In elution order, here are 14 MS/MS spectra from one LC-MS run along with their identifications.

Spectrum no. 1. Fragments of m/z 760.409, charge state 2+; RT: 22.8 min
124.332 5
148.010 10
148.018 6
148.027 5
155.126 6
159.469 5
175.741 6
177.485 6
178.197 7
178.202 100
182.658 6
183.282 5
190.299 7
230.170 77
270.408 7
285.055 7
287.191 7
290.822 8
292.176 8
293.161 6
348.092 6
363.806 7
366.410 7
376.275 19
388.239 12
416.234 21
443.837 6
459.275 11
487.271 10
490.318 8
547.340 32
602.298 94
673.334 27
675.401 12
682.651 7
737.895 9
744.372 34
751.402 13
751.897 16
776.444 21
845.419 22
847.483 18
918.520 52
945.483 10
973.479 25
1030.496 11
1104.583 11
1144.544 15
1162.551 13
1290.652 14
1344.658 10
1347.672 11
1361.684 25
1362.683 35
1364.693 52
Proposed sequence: [TMT6plex]-GEADAATQGNK[TMT6plex]
Conf.: 99%
Chemical formula: C57[13C]8H108N16[15N]2O23; Precursor neutral mass: 1518.803 Da
Peak labels: y1 376.275, y2 490.318, y3 547.340, y4 675.401, y5 776.444, y6 847.483, y7 918.520, y9 1104.583, b1 287.191, b2 416.234, b3 487.271, b4 602.298, b5 673.334, b6 744.372, b7 845.419, b8 973.479, b9 1030.496, b10 1144.544, a2 388.239, a3 459.275, a8 945.483, precursor-H2O++ 751.402, precursor-NH3++ 751.897, whole tag 230.170

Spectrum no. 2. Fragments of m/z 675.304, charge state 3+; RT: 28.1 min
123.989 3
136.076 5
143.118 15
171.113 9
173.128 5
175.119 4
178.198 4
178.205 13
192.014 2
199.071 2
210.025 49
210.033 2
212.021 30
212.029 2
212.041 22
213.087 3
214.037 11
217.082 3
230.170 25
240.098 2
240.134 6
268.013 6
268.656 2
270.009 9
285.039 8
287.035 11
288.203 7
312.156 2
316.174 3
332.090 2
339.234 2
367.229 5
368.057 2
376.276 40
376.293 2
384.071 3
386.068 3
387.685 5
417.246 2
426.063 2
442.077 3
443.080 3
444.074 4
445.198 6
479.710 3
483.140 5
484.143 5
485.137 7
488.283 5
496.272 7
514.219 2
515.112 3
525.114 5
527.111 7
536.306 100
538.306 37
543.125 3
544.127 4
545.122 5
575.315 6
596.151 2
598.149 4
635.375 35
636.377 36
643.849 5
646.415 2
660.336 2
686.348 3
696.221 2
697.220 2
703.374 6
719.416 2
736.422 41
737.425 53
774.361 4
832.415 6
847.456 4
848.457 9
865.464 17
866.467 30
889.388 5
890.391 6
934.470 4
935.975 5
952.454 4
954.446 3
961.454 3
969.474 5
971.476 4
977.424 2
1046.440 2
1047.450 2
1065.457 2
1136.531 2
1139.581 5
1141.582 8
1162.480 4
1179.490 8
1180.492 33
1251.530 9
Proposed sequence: [TMT6plex]-HEYDDSSEEQSAEIR
Conf.: 90%
Chemical formula: C80[13C]4H127N22[15N]O35; Precursor neutral mass: 2022.890 Da
Peak labels: y1 175.119, y2 288.203, y3 417.246, y4 488.283, y5 575.315, y6 703.374, y7 832.415, y8 961.454, b1 367.229, b2 496.272, b4 774.361, b4++ 387.685, b5 889.388, b5++ 445.198, y6-NH3 686.348, b6-H2O++ 479.710, a1 339.234, imm Y 136.076, whole tag 230.170

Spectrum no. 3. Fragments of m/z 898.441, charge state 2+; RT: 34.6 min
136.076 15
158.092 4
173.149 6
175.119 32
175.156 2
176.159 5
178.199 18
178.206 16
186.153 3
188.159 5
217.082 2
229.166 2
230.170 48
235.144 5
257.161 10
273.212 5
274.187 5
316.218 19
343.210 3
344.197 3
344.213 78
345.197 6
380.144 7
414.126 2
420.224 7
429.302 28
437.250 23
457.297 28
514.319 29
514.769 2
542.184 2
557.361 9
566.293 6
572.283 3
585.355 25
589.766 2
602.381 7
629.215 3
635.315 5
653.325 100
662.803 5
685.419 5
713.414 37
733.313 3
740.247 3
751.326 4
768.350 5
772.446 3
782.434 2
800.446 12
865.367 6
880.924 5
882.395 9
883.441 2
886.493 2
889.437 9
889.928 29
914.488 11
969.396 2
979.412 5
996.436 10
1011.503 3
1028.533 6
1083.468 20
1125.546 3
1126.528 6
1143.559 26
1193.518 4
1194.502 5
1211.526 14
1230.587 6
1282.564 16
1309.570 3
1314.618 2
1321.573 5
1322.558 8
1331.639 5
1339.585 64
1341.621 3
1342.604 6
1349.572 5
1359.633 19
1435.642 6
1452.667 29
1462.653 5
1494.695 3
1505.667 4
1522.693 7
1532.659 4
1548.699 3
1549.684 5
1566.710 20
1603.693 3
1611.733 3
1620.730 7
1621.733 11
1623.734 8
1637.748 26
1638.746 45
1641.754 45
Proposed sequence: [TMT6plex]-NIGAQSNNDSEYVR
Conf.: 99%
Chemical formula: C71[13C]4H119N22[15N]O28; Precursor neutral mass: 1794.867 Da
Peak labels: y1 175.119, y2 274.187, y3 437.250, y4 566.293, y5 653.325, y6 768.350, y7 882.395, y8 996.436, y9 1083.468, y10 1211.526, y11 1282.564, y12 1339.585, y13 1452.667, b1 344.213, b2 457.297, b3 514.319, b4 585.355, b5 713.414, b6 800.446, b7 914.488, b8 1028.533, b9 1143.559, b10 1230.587, b11 1359.633, b12 1522.693, y1-NH3 158.092, y2-NH3 257.161, y3-NH3 420.224, y5-H2O 635.315, y6-NH3 751.326, y7-NH3 865.367, y8-NH3 979.412, y10-H2O 1193.518, y10-NH3 1194.502, y12-H2O 1321.573, y12-NH3 1322.558, y13-NH3 1435.642, b6-H2O 782.434, b8-NH3 1011.503, b9-H2O 1125.546, b9-NH3 1126.528, b11-H2O 1341.621, b11-NH3 1342.604, b12-NH3 1505.667, a1 316.218, a2 429.302, a4 557.361, a5 685.419, a6 772.446, a7 886.493, a11 1331.639, a12 1494.695, precursor-H2O++ 889.437, precursor-NH3++ 889.928, int(SE) 217.082, int(SEY) 380.144, imm Y 136.076, whole tag 230.170

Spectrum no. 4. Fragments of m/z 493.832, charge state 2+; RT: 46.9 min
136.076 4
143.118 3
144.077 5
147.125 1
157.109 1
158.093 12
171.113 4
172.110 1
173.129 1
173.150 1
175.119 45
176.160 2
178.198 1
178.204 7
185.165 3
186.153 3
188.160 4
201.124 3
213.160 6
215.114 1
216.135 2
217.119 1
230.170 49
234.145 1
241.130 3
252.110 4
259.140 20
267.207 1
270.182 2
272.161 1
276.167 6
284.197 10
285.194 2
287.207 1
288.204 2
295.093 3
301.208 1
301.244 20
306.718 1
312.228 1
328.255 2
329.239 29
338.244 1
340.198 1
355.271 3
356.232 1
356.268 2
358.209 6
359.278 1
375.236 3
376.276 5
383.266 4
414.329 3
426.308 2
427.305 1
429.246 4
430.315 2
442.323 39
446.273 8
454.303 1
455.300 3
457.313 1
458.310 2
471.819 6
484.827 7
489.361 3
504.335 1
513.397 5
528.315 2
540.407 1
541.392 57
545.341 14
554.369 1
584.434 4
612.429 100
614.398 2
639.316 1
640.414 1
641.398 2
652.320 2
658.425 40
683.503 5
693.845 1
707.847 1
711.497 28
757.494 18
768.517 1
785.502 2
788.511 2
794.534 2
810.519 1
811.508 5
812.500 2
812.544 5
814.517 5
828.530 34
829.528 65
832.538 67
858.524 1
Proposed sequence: [TMT6plex]-VLVAVTR
Conf.: 99%
Chemical formula: C42[13C]4H84N11[15N]O11; Precursor neutral mass: 985.649 Da
Peak labels: y1 175.119, y2 276.167, y3 375.236, y4 446.273, y5 545.341, y6 658.425, b1 329.239, b2 442.323, b3 541.392, b4 612.429, b5 711.497, b6 812.544, y1-H2O 157.109, y1-NH3 158.093, y2-NH3 259.140, y3-NH3 358.209, y4-NH3 429.246, y5-NH3 528.315, y6-H2O 640.414, y6-NH3 641.398, b6-H2O 794.534, a1 301.244, a2 414.329, a3 513.397, a4 584.434, a5 683.503, precursor-H2O++ 484.827, int(VA-CO) 143.118, int(VA) 171.113, int(VT-CO) 173.129, int(LV-CO) 185.165, int(VT) 201.124, int(LV) 213.160, int(VAV) 270.182, int(AVT) 272.161, int(LVA) 284.197, int(LVAV) 383.266, whole tag 230.170

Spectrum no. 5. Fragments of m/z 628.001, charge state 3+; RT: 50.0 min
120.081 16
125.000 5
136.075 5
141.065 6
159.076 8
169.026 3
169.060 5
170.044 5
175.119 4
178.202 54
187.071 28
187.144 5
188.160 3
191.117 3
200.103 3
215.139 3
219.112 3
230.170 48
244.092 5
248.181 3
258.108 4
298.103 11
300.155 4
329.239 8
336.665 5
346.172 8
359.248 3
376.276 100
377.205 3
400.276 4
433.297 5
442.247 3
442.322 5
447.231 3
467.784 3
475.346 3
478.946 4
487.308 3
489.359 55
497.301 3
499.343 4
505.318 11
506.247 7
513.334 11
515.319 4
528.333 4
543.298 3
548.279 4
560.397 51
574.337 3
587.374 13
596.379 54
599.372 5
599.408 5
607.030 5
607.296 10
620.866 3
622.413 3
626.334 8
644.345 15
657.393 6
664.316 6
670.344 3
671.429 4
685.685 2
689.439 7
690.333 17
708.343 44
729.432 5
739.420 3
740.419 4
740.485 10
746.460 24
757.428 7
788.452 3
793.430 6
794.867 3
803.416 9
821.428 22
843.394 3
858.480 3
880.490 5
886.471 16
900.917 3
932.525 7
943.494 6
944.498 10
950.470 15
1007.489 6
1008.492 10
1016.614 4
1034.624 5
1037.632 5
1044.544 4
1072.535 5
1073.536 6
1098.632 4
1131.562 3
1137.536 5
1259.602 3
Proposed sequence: [TMT6plex]-M[Oxidation]ETTIEGEGEALK[TMT6plex]
Conf.: 99%
Chemical formula: C74[13C]8H138N16[15N]2O29S; Precursor neutral mass: 1880.981 Da
Peak labels: y1 376.276, y2 489.359, y3 560.397, y4 689.439, y5 746.460, y7 932.525, b1 377.205, b2 506.247, b3 607.296, b4 708.343, b5 821.428, b6 950.470, b7 1007.489, y1-NH3 359.248, y4-H2O 671.429, y5-NH3 729.432, y6-NH3 858.480, y8-NH3 1044.544, b2-CH4SO 442.247, b3-CH4SO 543.298, b4-CH4SO 644.345, b4-H2O 690.333, b5-CH4SO 757.428, b5-H2O 803.416, b6-CH4SO 886.471, b7-CH4SO 943.494, b8-CH4SO 1072.535, a5 793.430, int(EG-CO) 159.076, int(EG-H2O) 169.060, int(EG) 187.071, int(TI-CO) 187.144, int(TI) 215.139, int(GEG) 244.092, int(GEA) 258.108, int(IEG) 300.155, whole tag 230.170, b8-CH4SO isotope 1073.536

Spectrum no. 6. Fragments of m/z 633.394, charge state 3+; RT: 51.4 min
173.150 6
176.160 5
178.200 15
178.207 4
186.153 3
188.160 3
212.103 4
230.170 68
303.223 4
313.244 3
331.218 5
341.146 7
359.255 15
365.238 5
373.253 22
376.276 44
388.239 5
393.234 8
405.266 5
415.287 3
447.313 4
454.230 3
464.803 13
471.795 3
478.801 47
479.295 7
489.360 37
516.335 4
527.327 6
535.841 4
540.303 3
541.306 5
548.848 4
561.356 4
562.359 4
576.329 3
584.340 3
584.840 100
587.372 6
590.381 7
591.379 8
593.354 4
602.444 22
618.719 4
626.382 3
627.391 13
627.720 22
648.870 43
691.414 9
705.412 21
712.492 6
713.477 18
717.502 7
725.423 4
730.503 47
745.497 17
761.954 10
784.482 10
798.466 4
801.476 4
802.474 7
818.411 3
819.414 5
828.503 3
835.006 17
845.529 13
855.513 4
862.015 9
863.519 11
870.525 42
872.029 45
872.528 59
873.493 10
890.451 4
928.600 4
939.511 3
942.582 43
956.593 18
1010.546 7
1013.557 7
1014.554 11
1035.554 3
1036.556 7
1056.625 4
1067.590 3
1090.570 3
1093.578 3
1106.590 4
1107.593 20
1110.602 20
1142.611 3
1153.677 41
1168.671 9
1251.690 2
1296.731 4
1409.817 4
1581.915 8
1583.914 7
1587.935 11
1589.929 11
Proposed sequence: [TMT6plex]-TGK[TMT6plex]PNPDQLLK[TMT6plex]
Conf.: 99%
Chemical formula: C77[13C]12H151N18[15N]3O23; Precursor neutral mass: 1897.160 Da
Peak labels: y1 376.276, y2 489.360, y3 602.444, y4 730.503, y5 845.529, y6 942.582, y6++ 471.795, y7 1056.625, y8 1153.677, y10++ 784.482, b1 331.218, b2 388.239, b3 745.497, b3++ 373.253, b5 956.593, b5++ 478.801, b6++ 527.327, b7 1168.671, b7++ 584.840, b8 1296.731, b8++ 648.870, b9 1409.817, b9++ 705.412, b10++ 761.954, y4-H2O 712.492, y4-NH3 713.477, y5-NH3 828.503, b7-NH3++ 576.329, a1 303.223, a3 717.502, a5 928.600, precursor-H2O+++ 627.391, precursor-NH3+++ 627.720, int(PN) 212.103, int(PDQ) 341.146, int(GK[TMT6plex]) 415.287, int(PDQL) 454.230, int(GK[TMT6plex]PN) 626.382, whole tag 230.170

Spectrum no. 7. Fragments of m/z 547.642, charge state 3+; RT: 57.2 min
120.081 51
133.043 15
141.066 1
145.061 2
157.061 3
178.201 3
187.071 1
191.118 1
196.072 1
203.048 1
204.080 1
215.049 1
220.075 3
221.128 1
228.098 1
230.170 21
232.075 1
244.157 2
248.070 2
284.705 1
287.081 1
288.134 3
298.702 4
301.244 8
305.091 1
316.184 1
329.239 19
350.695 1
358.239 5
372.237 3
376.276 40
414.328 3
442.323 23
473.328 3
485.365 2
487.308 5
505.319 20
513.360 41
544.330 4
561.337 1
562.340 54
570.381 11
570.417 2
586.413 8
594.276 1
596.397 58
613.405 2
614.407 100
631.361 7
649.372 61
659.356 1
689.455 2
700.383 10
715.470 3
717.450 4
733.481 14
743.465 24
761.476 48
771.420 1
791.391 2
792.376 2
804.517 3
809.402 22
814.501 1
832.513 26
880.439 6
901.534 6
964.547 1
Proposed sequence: [TMT6plex]-VIATFAC[Carbamidomethyl]SGEK[TMT6plex]
Conf.: 99%
Chemical formula: C67[13C]8H123N15[15N]2O21S; Precursor neutral mass: 1639.904 Da
Peak labels: y1 376.276, y2 505.319, y3 562.340, y4 649.372, y5 809.402, y6 880.439, b1 329.239, b2 442.323, b3 513.360, b4 614.407, b5 761.476, b6 832.513, y2-H2O 487.308, y2-H2O++ 244.157, y3-H2O 544.330, y4-H2O 631.361, y4-H2O++ 316.184, y5-H2O 791.391, y5-NH3 792.376, b4-H2O 596.397, b5-H2O 743.465, b6-H2O 814.501, a1 301.244, a2 414.328, a3 485.365, a4 586.413, a5 733.481, a6 804.517, int(SG) 145.061, int(GE) 187.071, int(AC[Carbamidomethyl]-CO) 204.080, int(C[Carbamidomethyl]S-CO) 220.075, int(AC[Carbamidomethyl]) 232.075, int(C[Carbamidomethyl]S) 248.070, int(C[Carbamidomethyl]SG-H2O) 287.081, int(C[Carbamidomethyl]SG) 305.091, imm F 120.081, imm C(cam) 133.043, whole tag 230.170

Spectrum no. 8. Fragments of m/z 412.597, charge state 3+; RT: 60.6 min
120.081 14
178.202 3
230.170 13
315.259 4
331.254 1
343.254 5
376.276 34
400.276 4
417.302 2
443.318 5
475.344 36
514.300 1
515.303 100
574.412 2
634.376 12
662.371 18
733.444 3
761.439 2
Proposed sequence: [TMT6plex]-IGDFVVK[TMT6plex]
Conf.: 99%
Chemical formula: C53[13C]8H100N10[15N]2O14; Precursor neutral mass: 1234.769 Da
Peak labels: y1 376.276, y2 475.344, y3 574.412, b1 343.254, b2 400.276, b3 515.303, b4 662.371, b5 761.439, a1 315.259, a4 634.376, a5 733.444, imm F 120.081, whole tag 230.170

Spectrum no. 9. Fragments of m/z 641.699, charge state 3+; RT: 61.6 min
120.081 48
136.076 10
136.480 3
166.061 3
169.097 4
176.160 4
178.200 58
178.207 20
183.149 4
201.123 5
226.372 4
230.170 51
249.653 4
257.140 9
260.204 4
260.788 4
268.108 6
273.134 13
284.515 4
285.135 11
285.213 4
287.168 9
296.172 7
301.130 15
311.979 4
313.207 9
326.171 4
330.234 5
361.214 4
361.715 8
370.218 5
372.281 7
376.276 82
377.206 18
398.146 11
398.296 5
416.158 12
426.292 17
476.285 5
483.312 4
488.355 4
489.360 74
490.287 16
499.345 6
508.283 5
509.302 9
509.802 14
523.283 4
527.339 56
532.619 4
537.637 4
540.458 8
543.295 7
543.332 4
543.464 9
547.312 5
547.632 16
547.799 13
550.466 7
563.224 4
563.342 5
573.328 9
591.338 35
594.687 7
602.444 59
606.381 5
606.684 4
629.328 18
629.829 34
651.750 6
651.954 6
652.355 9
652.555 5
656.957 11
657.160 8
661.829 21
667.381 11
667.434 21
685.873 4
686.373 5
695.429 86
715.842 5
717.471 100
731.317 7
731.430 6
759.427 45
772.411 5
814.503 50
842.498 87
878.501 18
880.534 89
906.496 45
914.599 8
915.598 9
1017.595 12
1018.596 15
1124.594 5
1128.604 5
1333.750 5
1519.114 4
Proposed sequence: [TMT6plex]-M[Oxidation]LTPAFHYDILK[TMT6plex]
Conf.: 99%
Chemical formula: C85[13C]8H145N17[15N]2O22S; Precursor neutral mass: 1922.075 Da
Peak labels: y1 376.276, y2 489.360, y3 602.444, y4 717.471, y5 880.534, y6 1017.595, y6++ 509.302, b1 377.206, b2 490.287, b3 591.338, b5 759.427, b6 906.496, b2-CH4SO 426.292, b3-CH4SO 527.339, b3-H2O 573.328, b5-CH4SO 695.429, b6-CH4SO 842.498, a3 563.342, a5 731.430, a6 878.501, int(HYD) 416.158, int(FHYD) 563.224, int(PAFHYD) 731.317, imm F 120.081, imm Y 136.076, whole tag 230.170

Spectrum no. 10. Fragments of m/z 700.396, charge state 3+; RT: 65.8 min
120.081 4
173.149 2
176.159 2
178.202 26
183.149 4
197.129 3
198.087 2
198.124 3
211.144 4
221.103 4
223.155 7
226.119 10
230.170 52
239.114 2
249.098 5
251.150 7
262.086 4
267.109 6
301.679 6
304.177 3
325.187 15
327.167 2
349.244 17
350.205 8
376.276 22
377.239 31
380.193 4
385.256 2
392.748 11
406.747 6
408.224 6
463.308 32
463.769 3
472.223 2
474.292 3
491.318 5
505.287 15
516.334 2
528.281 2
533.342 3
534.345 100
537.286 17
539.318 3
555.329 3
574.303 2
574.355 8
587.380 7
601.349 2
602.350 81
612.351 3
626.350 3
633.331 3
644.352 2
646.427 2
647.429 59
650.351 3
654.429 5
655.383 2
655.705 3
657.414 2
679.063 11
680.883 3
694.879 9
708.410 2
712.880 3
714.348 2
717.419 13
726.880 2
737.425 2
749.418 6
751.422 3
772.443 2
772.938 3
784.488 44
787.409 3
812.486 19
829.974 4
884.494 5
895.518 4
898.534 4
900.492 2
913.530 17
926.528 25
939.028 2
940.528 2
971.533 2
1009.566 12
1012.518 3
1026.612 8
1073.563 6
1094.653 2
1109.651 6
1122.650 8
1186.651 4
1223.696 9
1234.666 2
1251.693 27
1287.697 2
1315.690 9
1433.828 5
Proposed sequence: [TMT6plex]-FPQPLNM[Oxidation]LEHLASK[TMT6plex]
Conf.: 99%
Chemical formula: C90[13C]8H157N21[15N]2O25S; Precursor neutral mass: 2098.166 Da
Peak labels: y1 376.276, y2 463.308, y3 534.345, y4 647.429, y5 784.488, y5++ 392.748, y6 913.530, y7 1026.612, y9 1287.697, y9++ 644.352, y11++ 749.418, b1 377.239, b2 474.292, b3 602.350, b5 812.486, b6 926.528, b7 1073.563, b8 1186.651, b9 1315.690, b10++ 726.880, y2-H2O++ 223.155, y3-H2O 516.334, y6-H2O 895.518, y8-CH4SO 1109.651, y9-CH4SO 1223.696, y9-CH4SO++ 612.351, y11-CH4SO 1433.828, y11-CH4SO++ 717.419, b7-CH4SO 1009.566, b8-CH4SO 1122.650, b9-CH4SO 1251.693, a1 349.244, a3 574.355, a6 898.534, precursor-CH4SO+++ 679.063, int(PL-CO) 183.149, int(PQ-CO) 198.124, int(PL) 211.144, int(PQ) 226.119, int(EH-CO) 239.114, int(EH-H2O) 249.098, int(HL) 251.150, int(NM[Oxidation]) 262.086, int(EH) 267.109, int(PLN) 325.187, int(LEH) 380.193, int(PLNM[Oxidation]) 472.223, int(PLNM[Oxidation]LE) 714.348, imm F 120.081, whole tag 230.170

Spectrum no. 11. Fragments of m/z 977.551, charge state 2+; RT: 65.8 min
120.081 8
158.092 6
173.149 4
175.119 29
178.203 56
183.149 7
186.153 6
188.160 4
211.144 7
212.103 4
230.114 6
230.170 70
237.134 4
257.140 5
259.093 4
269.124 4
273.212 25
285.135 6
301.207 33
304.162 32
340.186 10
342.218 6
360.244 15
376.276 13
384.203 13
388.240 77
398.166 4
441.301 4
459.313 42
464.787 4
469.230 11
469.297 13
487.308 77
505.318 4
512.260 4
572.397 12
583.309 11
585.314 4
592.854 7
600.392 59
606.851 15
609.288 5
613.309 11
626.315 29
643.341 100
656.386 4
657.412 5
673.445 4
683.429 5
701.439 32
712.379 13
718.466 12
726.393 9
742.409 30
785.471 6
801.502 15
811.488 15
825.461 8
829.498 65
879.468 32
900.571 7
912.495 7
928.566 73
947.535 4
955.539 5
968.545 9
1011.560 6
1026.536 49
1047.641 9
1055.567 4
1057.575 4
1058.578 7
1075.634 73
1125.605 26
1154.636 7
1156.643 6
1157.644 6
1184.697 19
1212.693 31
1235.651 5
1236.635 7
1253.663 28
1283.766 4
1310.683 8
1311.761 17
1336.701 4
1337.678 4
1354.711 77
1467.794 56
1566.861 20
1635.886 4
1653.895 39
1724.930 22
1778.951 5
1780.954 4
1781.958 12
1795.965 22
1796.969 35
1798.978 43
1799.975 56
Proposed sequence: [TMT6plex]-ASVITQVFHVPLEER
Conf.: 99%
Chemical formula: C86[13C]4H145N22[15N]O25; Precursor neutral mass: 1953.087 Da
Peak labels: y1 175.119, y2 304.162, y5 643.341, y6 742.409, y7 879.468, y8 1026.536, y9 1125.605, y10 1253.663, y11 1354.711, y12 1467.794, y13 1566.861, y14 1653.895, b1 301.207, b2 388.240, b3 487.308, b4 600.392, b5 701.439, b6 829.498, b7 928.566, b8 1075.634, b9 1212.693, b9++ 606.851, b10 1311.761, b10++ 656.386, y1-NH3 158.092, y5-NH3 626.315, y10-H2O 1235.651, y10-NH3 1236.635, y11-H2O 1336.701, y11-NH3 1337.678, y14-H2O 1635.886, b3-H2O 469.297, b5-H2O 683.429, b6-H2O 811.488, a1 273.212, a2 360.244, a3 459.313, a4 572.397, a5 673.445, a6 801.502, a7 900.571, a8 1047.641, a9 1184.697, a10 1283.766, precursor-H2O++ 968.545, int(PL-CO) 183.149, int(PL) 211.144, int(TQ-H2O) 212.103, int(TQ) 230.114, int(HV) 237.134, int(FH-CO) 257.140, int(EE) 259.093, int(FH) 285.135, int(PLE) 340.186, int(VFH) 384.203, int(PLEE) 469.230, int(QVFH) 512.260, imm F 120.081, whole tag 230.170

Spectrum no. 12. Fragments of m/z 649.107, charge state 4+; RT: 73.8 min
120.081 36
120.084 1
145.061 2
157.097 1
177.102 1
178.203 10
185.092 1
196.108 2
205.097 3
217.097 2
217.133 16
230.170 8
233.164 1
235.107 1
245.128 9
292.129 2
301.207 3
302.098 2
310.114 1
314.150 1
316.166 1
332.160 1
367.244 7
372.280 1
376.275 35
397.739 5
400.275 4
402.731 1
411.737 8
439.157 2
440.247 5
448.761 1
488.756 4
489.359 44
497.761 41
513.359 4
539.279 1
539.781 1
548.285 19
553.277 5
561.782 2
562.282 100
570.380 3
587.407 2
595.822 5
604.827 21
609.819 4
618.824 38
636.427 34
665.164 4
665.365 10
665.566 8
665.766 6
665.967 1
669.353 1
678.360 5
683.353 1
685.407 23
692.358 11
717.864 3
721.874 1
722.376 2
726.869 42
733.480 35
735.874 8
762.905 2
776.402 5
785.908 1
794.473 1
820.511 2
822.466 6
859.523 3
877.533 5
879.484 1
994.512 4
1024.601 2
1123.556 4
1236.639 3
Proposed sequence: [TMT6plex]-AVIGDHGDEIFSVFGSPFLK[TMT6plex]
Conf.: 99%
Chemical formula: C116[13C]8H187N25[15N]2O33; Precursor neutral mass: 2592.399 Da
Peak labels: y1 376.275, y2 489.359, y3 636.427, y4 733.480, y4++ 367.244, y5 820.511, y6 877.533, y7 1024.601, b1 301.207, b2 400.275, b3 513.359, b4 570.380, b5 685.407, b6 822.466, b6++ 411.737, b7 879.484, b7++ 440.247, b8 994.512, b8++ 497.761, b9 1123.556, b9++ 562.282, b10 1236.639, b10++ 618.824, b11++ 692.358, b12++ 735.874, y6-H2O 859.523, b6-H2O++ 402.731, b8-H2O++ 488.756, b9-H2O++ 553.277, b10-H2O++ 609.819, b11-H2O++ 683.353, b12-H2O++ 726.869, b13-H2O++ 776.402, a2 372.280, a6 794.473, int(GS) 145.061, int(SP-CO) 157.097, int(FG-CO) 177.102, int(SP) 185.092, int(FG) 205.097, int(FS-H2O) 217.097, int(PF-CO) 217.133, int(FS) 235.107, int(PF) 245.128, int(FGS) 292.129, int(GDE) 302.098, int(GDH) 310.114, int(SPF-H2O) 314.150, int(SPF) 332.160, int(HGDE) 439.157, imm F 120.081, whole tag 230.170

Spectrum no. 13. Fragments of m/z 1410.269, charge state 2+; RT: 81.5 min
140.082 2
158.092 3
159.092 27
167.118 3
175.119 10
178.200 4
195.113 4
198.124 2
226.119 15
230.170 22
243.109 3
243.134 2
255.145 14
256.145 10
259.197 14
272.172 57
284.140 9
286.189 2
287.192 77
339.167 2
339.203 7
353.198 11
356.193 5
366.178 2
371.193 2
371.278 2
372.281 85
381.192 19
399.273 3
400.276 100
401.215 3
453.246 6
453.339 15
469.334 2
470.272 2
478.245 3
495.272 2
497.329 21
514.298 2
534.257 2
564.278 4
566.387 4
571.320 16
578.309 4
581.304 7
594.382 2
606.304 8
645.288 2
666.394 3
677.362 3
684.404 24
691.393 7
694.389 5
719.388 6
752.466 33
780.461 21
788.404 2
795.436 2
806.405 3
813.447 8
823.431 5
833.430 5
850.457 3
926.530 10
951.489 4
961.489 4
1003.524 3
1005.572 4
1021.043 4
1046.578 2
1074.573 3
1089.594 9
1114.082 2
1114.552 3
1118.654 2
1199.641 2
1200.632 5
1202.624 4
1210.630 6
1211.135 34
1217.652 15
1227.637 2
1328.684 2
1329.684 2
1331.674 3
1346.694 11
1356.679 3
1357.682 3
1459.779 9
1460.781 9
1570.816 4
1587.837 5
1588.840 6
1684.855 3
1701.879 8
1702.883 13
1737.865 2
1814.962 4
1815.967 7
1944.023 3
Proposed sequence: [TMT6plex]-GLPPWPQLNQLEQYLEIGLEPR
Conf.: 99%
Chemical formula: C128[13C]4H204N31[15N]O36; Precursor neutral mass: 2818.523 Da
Peak labels: y1 175.119, y2 272.172, y3 401.215, y4 514.298, y5 571.320, y6 684.404, y7 813.447, y8 926.530, y9 1089.594, y10 1217.652, y11 1346.694, y12 1459.779, y13 1587.837, y14 1701.879, y15 1814.962, y20++ 1210.630, b1 287.192, b2 400.276, b3 497.329, b4 594.382, b5 780.461, b7 1005.572, b8 1118.654, y1-NH3 158.092, y2-NH3 255.145, y6-H2O 666.394, y7-H2O 795.436, y10-H2O 1199.641, y10-NH3 1200.632, y11-H2O 1328.684, y13-NH3 1570.816, y14-NH3 1684.855, a1 259.197, a2 372.281, a3 469.334, a4 566.387, a5 752.466, int(PP-CO) 167.118, int(PP) 195.113, int(PQ-CO) 198.124, int(PQ) 226.119, int(NQ) 243.109, int(LE) 243.134, int(PW-CO) 256.145, int(PW) 284.140, int(PQL) 339.203, int(QLN) 356.193, int(QLE) 371.193, int(PPW) 381.192, int(PQLN) 453.246, int(PPWP) 478.245, int(LEQY) 534.257, int(PQLNQ) 581.304, int(PPWPQ) 606.304, int(PQLNQL) 694.389, int(PPWPQL) 719.388, imm W 159.092, whole tag 230.170, y11-H2O isotope 1329.684, y12 isotope 1460.781, y13 isotope 1588.840, y14 isotope 1702.883, y15 isotope 1815.967

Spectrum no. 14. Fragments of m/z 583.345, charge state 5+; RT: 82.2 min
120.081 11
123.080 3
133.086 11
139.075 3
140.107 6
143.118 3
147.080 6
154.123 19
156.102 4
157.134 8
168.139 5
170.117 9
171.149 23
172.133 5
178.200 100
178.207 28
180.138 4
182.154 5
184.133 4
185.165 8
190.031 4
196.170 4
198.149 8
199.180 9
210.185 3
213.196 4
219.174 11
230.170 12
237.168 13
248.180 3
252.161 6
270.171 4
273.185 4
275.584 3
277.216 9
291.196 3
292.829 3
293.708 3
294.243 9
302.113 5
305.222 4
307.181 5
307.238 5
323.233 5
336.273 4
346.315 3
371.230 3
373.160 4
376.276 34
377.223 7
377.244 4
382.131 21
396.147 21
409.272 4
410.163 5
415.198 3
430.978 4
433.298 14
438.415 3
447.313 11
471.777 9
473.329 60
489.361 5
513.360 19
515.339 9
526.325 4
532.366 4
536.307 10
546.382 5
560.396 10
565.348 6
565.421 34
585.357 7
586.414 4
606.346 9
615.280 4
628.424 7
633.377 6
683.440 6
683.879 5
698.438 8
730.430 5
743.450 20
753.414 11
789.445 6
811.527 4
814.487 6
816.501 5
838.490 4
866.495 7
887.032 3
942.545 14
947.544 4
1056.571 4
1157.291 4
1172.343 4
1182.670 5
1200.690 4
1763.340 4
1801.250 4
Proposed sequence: [TMT6plex]-TALLDAAGVASLLTTAEAVVTEIPK[TMT6plex]
Conf.: 90%
Chemical formula: C125[13C]8H228N28[15N]2O41; Precursor neutral mass: 2911.689 Da
Peak labels: y1 376.276, y2 473.329, y2++ 237.168, y3 586.414, y3++ 293.708, y5 816.501, b3 515.339, b4 628.424, b5 743.450, b6 814.487, b8 942.545, int(VASL) 371.230, whole tag 230.170

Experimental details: Organism(s): Mus musculus. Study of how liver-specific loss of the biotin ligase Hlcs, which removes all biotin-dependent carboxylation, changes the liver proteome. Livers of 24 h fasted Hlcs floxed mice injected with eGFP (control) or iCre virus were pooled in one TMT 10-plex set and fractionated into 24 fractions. Conditions of this sample: run type: fraction series; material: liver; genotype: Hlcs floxed; time: 24 h fasted; tmt mix: eGFP-injected control and iCre-injected Hlcs liver knockout; fraction: 11. Digestion: trypsin. Recorded with HCD fragmentation (instrument: Orbitrap Fusion Lumos).